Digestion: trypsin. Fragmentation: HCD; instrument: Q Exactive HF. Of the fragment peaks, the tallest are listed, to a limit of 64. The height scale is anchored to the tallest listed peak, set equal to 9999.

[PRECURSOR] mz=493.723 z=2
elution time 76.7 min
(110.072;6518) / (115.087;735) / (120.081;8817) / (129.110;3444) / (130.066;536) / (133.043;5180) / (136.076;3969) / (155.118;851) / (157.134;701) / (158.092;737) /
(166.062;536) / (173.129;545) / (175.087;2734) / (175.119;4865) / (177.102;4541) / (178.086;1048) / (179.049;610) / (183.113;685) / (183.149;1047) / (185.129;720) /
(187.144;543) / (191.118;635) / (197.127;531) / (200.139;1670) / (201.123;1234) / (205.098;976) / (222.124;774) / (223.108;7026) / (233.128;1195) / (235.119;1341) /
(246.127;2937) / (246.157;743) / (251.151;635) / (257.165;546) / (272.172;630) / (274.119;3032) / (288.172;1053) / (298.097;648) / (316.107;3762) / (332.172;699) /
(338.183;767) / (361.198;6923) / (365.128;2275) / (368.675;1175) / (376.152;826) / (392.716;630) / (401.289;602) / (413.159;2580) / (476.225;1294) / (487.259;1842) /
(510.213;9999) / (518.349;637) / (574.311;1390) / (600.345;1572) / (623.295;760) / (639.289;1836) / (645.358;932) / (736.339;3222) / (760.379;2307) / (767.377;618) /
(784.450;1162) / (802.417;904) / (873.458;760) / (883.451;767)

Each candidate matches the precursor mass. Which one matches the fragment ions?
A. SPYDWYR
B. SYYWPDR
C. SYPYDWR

SYPYDWR, candidate C.

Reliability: confident, 99%
Peak identities: immonium Y at 136.076, y1-NH3 at 158.092, y1 at 175.119, a2 at 223.108, y2 at 361.198, y5²⁺ at 368.675, int PYD at 376.152, y3 at 476.225, y4 at 639.289, y5 at 736.339